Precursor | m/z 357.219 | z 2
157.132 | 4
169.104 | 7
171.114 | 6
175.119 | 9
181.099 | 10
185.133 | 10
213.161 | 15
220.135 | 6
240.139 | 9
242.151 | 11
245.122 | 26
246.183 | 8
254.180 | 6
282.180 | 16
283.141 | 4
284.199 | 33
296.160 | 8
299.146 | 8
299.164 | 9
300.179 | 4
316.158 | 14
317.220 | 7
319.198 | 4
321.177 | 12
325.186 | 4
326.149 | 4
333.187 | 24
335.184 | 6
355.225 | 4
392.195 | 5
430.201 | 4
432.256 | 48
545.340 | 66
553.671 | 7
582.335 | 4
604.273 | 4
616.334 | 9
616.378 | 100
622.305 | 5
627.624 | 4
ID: PALVASR
Assignment confidence: confident, 99%
Alternative assignments: none found
Elemental formula: C31H56N10O9
Calculated monoisotopic mass: 712.4232 Da
Explained intensity: 67%
Bonds covered: 5 of 6
Protein match: Carbamoyl-phosphate synthase [ammonia], mitochondrial (Cps1, P07756)
Organism: Rattus norvegicus
Residues the ladder does not order: A5-S6
Assignments:
ion	m/z
y1	175.119
y3	333.187
y4	432.256
y5	545.340
y6	616.378
b3	282.180
y2-NH3	245.122
y3-NH3	316.158
y6-NH3++	300.179
internal-VA	171.114
internal-LV	213.161
internal-ALV	284.199

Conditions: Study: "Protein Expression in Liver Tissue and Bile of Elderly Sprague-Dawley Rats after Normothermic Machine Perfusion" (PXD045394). The analysed material came from Rattus norvegicus. Protein digestion was performed with trypsin. Instrument: impact II.